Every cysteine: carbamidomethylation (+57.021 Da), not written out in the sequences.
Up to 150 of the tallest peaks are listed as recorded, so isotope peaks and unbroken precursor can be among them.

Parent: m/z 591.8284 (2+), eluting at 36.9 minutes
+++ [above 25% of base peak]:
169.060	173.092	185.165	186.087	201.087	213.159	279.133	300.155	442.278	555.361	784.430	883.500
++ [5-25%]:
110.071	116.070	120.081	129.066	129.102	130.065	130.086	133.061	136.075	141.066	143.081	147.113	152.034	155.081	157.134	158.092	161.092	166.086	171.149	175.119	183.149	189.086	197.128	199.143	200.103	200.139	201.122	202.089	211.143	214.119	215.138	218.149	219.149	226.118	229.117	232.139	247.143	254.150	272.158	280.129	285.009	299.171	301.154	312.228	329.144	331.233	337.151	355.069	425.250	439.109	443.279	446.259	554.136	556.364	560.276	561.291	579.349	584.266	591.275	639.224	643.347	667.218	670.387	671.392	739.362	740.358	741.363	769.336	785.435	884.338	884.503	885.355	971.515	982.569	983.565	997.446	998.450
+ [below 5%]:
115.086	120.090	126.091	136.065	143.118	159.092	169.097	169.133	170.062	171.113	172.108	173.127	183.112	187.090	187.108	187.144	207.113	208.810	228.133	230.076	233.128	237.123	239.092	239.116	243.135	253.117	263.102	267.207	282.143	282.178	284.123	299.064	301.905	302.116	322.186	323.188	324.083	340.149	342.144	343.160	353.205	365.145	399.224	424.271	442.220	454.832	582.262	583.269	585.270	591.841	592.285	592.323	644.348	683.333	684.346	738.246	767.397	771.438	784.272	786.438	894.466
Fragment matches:
  158.092 y1-17
  173.092 a2
  175.119 y1
  201.087 b2
  202.089 b2 isotope
  232.139 y2
  272.158 a3
  282.143 b3-18
  300.155 b3
  329.144 int. VND
  343.160 int. NDL
  399.224 b4
  425.250 y4-17
  442.278 y4
  443.279 y4 isotope
  555.361 y5
  556.364 y5 isotope
  670.387 y6
  671.392 y6 isotope
  767.397 y7-17
  784.430 y7
  785.435 y7 isotope
  786.438 y7 2nd isotope
  883.500 y8
  884.503 y8 isotope
  982.569 y9
  983.565 y9 isotope
Suggested sequence: AQ(deam)VVNDLPIGR
Estimated confidence: confident
Molecular formula: C51H87N15O17 | Monoisotopic mass: 1181.6404 Da | Precursor mass error: +1.5 ppm | Share of listed intensity explained: 36% | Cleavages seen: 8 of 10 | Observed mass: 1181.642 Da | Order not shown by the fragments: A1-Q2, P8-I9

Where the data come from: For digestion, trypsin was used. The fragmentation method was HCD, and the measurements were made on Q Exactive.